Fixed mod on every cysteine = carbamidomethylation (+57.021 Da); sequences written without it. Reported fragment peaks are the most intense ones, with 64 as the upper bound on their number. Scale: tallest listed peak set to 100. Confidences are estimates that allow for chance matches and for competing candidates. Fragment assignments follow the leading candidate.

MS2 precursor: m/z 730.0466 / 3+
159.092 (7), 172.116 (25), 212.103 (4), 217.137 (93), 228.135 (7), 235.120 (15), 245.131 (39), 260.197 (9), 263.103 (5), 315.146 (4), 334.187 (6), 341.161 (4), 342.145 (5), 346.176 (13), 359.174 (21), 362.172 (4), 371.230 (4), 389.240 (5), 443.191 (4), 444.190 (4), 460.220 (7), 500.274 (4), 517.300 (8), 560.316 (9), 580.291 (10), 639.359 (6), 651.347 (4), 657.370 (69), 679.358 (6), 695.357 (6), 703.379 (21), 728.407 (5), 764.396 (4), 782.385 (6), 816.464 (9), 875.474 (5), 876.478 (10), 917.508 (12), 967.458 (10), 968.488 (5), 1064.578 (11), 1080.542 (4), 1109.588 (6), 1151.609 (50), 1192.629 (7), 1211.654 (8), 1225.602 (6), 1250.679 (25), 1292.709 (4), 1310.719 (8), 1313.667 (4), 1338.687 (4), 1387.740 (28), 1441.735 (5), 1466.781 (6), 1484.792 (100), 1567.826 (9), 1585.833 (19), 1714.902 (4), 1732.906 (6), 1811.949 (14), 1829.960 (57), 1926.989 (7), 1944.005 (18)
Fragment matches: 260.20: y2 +LK, 389.24: y3 +E, 517.30: y4 +Q, 703.38: y5 +W, 816.46: y6 +L, 917.51: y7 +T, 1064.58: y8 +F, 1151.61: y9 +S, 1250.68: y10 +V, 1387.74: y11 +H, 1484.79: y12 +P, 1585.83: y13 +T, 1732.91: y14 +F, 1829.96: y15 +P, 1944.01: y16 +N, 245.13: b2 +ML, 359.17: b3 +N, 371.23: y3-H2O, 500.27: y4-NH3, 1466.78: y12-H2O, 1567.83: y13-H2O, 1714.90: y14-H2O, 1811.95: y15-H2O, 1926.99: y16-NH3, 341.16: b3-H2O, 342.15: b3-NH3, 217.14: a2, 212.10: NP internal, 228.14: LN internal, 235.12: PH internal, 315.15: WQ internal, 334.19: PHV internal, 346.18: PFT internal, 444.19: WQE internal, 460.22: NPFT internal, 580.29: PFTPH internal, 679.36: PFTPHV internal, 159.09: imm. W
Potential peptides:
1. MLNPFTPHVSFTLWQELK, probability 99%
Formula: C104H154N24O26S
Theoretical neutral mass: 2187.1187 Da
Mass error: -0.3 ppm
Share of listed intensity explained: 74%
Backbone bonds with an ion: 15 of 17
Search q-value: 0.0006
Neutral mass: 2187.118 Da

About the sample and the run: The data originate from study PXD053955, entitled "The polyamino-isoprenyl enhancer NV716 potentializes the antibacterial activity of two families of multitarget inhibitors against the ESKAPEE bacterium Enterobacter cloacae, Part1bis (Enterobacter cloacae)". Origin (species): Enterobacter cloacae. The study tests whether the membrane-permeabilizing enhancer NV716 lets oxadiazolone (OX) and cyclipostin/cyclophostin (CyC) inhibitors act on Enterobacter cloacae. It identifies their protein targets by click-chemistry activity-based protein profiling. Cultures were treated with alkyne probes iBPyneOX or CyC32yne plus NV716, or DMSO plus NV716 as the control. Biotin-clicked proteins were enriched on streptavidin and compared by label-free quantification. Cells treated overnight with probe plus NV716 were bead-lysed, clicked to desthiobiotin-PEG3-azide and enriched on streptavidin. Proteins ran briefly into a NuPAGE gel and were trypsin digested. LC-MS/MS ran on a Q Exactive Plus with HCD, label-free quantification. Cleaved with trypsin. Run on Q Exactive Plus. Charge deconvolution was applied to those fragments whose charge was readable.